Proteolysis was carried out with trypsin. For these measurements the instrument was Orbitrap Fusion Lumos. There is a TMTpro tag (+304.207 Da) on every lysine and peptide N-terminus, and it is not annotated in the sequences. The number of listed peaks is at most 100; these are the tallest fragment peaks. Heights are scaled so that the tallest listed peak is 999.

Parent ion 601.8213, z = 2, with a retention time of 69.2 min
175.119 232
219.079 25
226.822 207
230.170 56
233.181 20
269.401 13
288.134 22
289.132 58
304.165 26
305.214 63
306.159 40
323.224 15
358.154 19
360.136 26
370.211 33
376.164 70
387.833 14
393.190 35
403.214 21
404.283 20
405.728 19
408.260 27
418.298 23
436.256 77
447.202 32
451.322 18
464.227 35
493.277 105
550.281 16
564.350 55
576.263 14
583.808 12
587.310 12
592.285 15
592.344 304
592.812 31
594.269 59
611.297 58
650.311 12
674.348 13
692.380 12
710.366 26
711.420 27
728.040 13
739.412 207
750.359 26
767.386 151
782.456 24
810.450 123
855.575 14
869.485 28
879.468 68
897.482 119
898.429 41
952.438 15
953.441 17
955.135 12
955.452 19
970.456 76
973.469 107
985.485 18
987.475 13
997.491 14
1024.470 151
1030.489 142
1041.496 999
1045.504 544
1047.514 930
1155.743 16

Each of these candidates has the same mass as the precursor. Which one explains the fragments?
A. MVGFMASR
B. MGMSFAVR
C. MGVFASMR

Candidate C: MGVFASMR.

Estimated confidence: 99%
Assigned peaks: 175.119 y(1)+, 289.132 y(2)-NH3+, 304.165 int(GVF), 305.214 cleaved tag, 306.159 y(2)+, 376.164 y(3)-NH3+, 393.190 y(3)+, 408.260 a(1)+, 436.256 b(1)+, 447.202 y(4)-NH3+, 464.227 y(4)+, 493.277 b(2)+, 564.350 a(3)+, 592.344 b(3)+, 592.812 parent-H2O++, 594.269 y(5)-NH3+, 611.297 y(5)+, 710.366 y(6)+, 711.420 a(4)+, 739.412 b(4)+, 750.359 y(7)-NH3+, 767.386 y(7)+, 782.456 a(5)+, 810.450 b(5)+, 869.485 a(6)+, 879.468 b(6)-H2O+, 897.482 b(6)+